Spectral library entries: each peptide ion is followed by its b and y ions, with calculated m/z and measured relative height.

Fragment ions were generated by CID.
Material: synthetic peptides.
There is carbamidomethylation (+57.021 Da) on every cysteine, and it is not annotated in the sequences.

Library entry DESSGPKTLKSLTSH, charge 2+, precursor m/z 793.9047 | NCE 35
{1431.733, 12} b_14
{1344.701, 10} b_13
{1243.653, 5} b_12
{1130.569, 2} b_11
{1111.647, 4} y_10
{1043.537, 6} b_10
{1014.594, 1} y_9
{915.442, 5} b_9
{886.499, 6} y_8
{785.452, 100} y_7
{736.391, 39} y_14++
{716.370, 18} b_14++
{701.310, 8} b_7
{672.367, 20} y_6
{671.870, 10} y_13++
{628.354, 4} y_12++
{622.330, 3} b_12++
{584.838, 5} y_11++
{565.788, 2} b_11++
{556.327, 5} y_10++
{544.273, 8} y_5
{507.801, 2} y_9++
{476.162, 2} b_5
{458.225, 1} b_9++
{457.241, 3} y_4
{419.141, 1} b_4
{401.682, 1} b_8++
{344.156, 2} y_3
{245.077, 2} b_2
{243.109, 2} y_2

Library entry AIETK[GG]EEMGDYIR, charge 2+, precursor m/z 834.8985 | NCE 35
{1494.678, 21} b_12
{1484.669, 6} y_11
{1381.594, 6} b_11
{1355.626, 23} y_10
{1254.578, 28} y_9
{1218.531, 16} b_10
{1103.504, 9} b_9
{1046.482, 34} b_8
{1012.440, 100} y_8
{915.442, 20} b_7
{883.398, 49} y_7
{799.380, 16} y_12++
{786.399, 18} b_6
{754.355, 62} y_6
{747.843, 3} b_12++
{742.838, 58} y_11++
{678.317, 85} y_10++
{657.357, 34} b_5
{627.793, 18} y_9++
{623.315, 85} y_5
{566.293, 22} y_4
{552.255, 5} b_9++
{523.745, 1} b_8++
{458.225, 1} b_7++
{451.266, 47} y_3
{442.203, 8} y_7++
{415.219, 4} b_4
{314.171, 6} b_3
{288.203, 5} y_2

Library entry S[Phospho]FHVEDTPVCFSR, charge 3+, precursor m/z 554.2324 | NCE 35
{1092.440, 3} b_9
{981.446, 2} y_8
{896.319, 33} b_7
{866.419, 2} y_7
{795.271, 5} b_6
{765.371, 17} y_6
{747.346, 1} y_12++
{743.789, 8} b_12++
{700.273, 7} b_11++
{680.244, 3} b_5
{673.812, 3} y_11++
{668.318, 12} y_5
{626.739, 13} b_10++
{605.282, 4} y_10++
{569.250, 66} y_4
{546.724, 36} b_9++
{497.189, 60} b_8++
{491.227, 14} y_8++
{452.133, 6} b_3
{448.663, 26} b_7++
{433.713, 9} y_7++
{409.219, 24} y_3
{398.139, 5} b_6++
{383.189, 100} y_6++
{340.626, 3} b_5++
{315.074, 1} b_2
{285.129, 18} y_4++
{276.104, 3} b_4++
{262.151, 8} y_2
{226.570, 4} b_3++
{205.113, 1} y_3++
{175.119, 3} y_1

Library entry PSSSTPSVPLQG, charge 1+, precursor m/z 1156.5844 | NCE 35
{1081.552, 30} b_11
{972.500, 4} y_10
{953.494, 13} b_10
{840.410, 3} b_9
{798.436, 13} y_8
{743.357, 100} b_8
{697.388, 94} y_7
{644.289, 5} b_7
{557.257, 5} b_6
{513.303, 9} y_5
{460.204, 11} b_5
{414.235, 44} y_4
{359.156, 1} b_4

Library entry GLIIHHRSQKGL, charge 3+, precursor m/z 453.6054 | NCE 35
{825.469, 5} y_7
{688.410, 2} y_6
{671.399, 2} b_6
{614.357, 3} b_11++
{594.852, 100} y_10++
{585.846, 19} b_10++
{538.310, 40} y_9++
{534.340, 6} b_5
{532.309, 4} y_5
{521.799, 2} b_9++
{481.768, 28} y_8++
{445.277, 7} y_4
{414.254, 5} b_7++
{413.238, 23} y_7++
{397.281, 51} b_4
{344.709, 4} y_6++
{336.203, 1} b_6++
{317.218, 2} y_3
{284.197, 7} b_3
{189.123, 1} y_2
{171.113, 4} b_2

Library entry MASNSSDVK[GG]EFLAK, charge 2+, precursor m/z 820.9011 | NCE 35
{1494.689, 15} b_13
{1438.717, 7} y_12
{1423.652, 25} b_12
{1351.685, 12} y_11
{1310.568, 11} b_11
{1237.642, 39} y_10
{1163.500, 16} b_10
{1150.610, 62} y_9
{1063.578, 45} y_8
{1034.457, 24} b_9
{948.551, 40} y_7
{849.483, 72} y_6
{792.319, 31} b_8
{755.381, 32} y_13++
{747.848, 13} b_13++
{719.862, 100} y_12++
{712.330, 17} b_12++
{693.251, 27} b_7
{676.346, 43} y_11++
{655.788, 14} b_11++
{619.325, 18} y_10++
{607.345, 58} y_5
{582.253, 3} b_10++
{578.224, 5} b_6
{575.809, 3} y_9++
{532.293, 3} y_8++
{517.732, 1} b_9++
{491.192, 12} b_5
{478.302, 37} y_4
{474.779, 3} y_7++
{404.160, 9} b_4
{331.234, 17} y_3
{290.117, 4} b_3

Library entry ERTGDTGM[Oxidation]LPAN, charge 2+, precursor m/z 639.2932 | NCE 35
{1145.526, 7} b_11
{992.435, 5} y_10
{977.436, 100} b_9
{864.352, 14} b_8
{719.339, 6} y_7
{717.316, 1} b_7
{660.295, 5} b_6
{618.292, 3} y_6
{574.772, 2} y_11++
{573.266, 43} b_11++
{561.270, 4} y_5
{559.247, 15} b_5
{537.748, 11} b_10++
{489.221, 2} b_9++
{414.235, 14} y_4
{387.199, 2} b_3
{301.151, 52} y_3
{286.151, 2} b_2
{204.098, 2} y_2

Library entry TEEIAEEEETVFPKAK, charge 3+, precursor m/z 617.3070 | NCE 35
{874.933, 5} y_15++
{810.412, 100} y_14++
{790.482, 1} y_7
{745.891, 20} y_13++
{689.434, 26} y_6
{653.830, 5} y_11++
{590.366, 5} y_5
{589.309, 6} y_10++
{544.261, 1} b_5
{524.787, 3} y_9++
{473.224, 3} b_4
{443.298, 2} y_4
{360.140, 4} b_3
{231.098, 7} b_2

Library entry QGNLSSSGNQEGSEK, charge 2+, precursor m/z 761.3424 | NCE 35
{1393.619, 4} y_14
{1375.572, 6} b_14
{1336.598, 2} y_13
{1246.529, 2} b_13
{1222.555, 13} y_12
{1109.471, 100} y_11
{1102.476, 7} b_11
{1022.439, 94} y_10
{973.433, 4} b_10
{935.406, 63} y_9
{848.374, 48} y_8
{845.375, 2} b_9
{791.353, 11} y_7
{731.332, 5} b_8
{697.313, 4} y_14++
{677.310, 14} y_6
{674.310, 2} b_7
{668.802, 3} y_13++
{611.781, 5} y_12++
{587.278, 3} b_6
{555.239, 2} y_11++
{549.251, 20} y_5
{500.246, 8} b_5
{420.209, 32} y_4
{413.214, 8} b_4
{396.180, 29} y_7++
{363.187, 6} y_3
{300.130, 8} b_3
{276.155, 3} y_2

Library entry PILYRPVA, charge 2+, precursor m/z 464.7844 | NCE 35
{831.509, 6} y_7
{718.425, 100} y_6
{643.393, 4} b_5
{605.341, 28} y_5
{487.292, 1} b_4
{442.277, 9} y_4
{420.261, 12} b_7++
{416.258, 2} y_7++
{324.228, 13} b_3
{286.176, 2} y_3
{211.144, 30} b_2

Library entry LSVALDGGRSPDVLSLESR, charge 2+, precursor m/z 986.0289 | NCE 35
{1796.939, 2} b_18
{1709.907, 10} b_17
{1467.780, 1} b_15
{1380.748, 4} b_14
{1267.664, 3} b_13
{1168.596, 42} b_12
{1102.574, 13} y_10
{1015.542, 12} y_9
{956.516, 4} b_10
{929.487, 2} y_18++
{918.489, 1} y_8
{885.971, 2} y_17++
{869.484, 7} b_9
{836.437, 1} y_16++
{803.462, 47} y_7
{744.376, 2} y_14++
{704.394, 3} y_6
{686.863, 100} y_13++
{591.310, 4} y_5
{504.278, 1} y_4
{391.194, 1} y_3

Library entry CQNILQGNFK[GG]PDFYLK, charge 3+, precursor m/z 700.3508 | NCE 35
{1342.679, 3} y_10
{1285.658, 1} y_9
{1171.615, 5} y_8
{1075.499, 5} b_9
{1024.546, 13} y_7
{976.970, 2} b_15++
{970.007, 2} y_15++
{928.431, 7} b_8
{920.428, 2} b_14++
{905.978, 43} y_14++
{848.956, 15} y_13++
{814.388, 5} b_7
{792.414, 25} y_12++
{782.408, 100} y_6
{765.362, 2} b_12++
{757.366, 12} b_6
{735.872, 8} y_11++
{685.356, 9} y_5
{671.843, 40} y_10++
{659.322, 12} b_10++
{643.332, 18} y_9++
{629.308, 13} b_5
{586.311, 29} y_8++
{570.329, 19} y_4
{516.224, 21} b_4
{512.777, 14} y_7++
{423.260, 5} y_3
{403.139, 7} b_3
{391.708, 3} y_6++
{343.181, 1} y_5++
{289.096, 8} b_2
{260.197, 4} y_2

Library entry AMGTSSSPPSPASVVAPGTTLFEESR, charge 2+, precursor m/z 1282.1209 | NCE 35
{1941.992, 19} y_19
{1896.937, 2} b_21
{1844.939, 4} y_18
{1747.886, 2} y_17
{1682.805, 1} b_19
{1660.854, 19} y_16
{1563.801, 1} y_15
{1492.764, 7} y_14
{1427.683, 26} b_16
{1405.732, 6} y_13
{1356.646, 13} b_15
{1306.664, 18} y_12
{1257.578, 3} b_14
{1207.595, 47} y_11
{1181.082, 3} y_24++
{1158.510, 1} b_13
{1136.558, 100} y_10
{1102.047, 2} y_22++
{1071.478, 2} b_12
{1058.531, 1} y_21++
{1039.505, 3} y_9
{1015.015, 4} y_20++
{982.484, 1} y_8
{971.499, 62} y_19++
{903.388, 3} b_10
{881.436, 3} y_7
{780.389, 2} y_6
{667.305, 3} y_5
{520.236, 1} y_4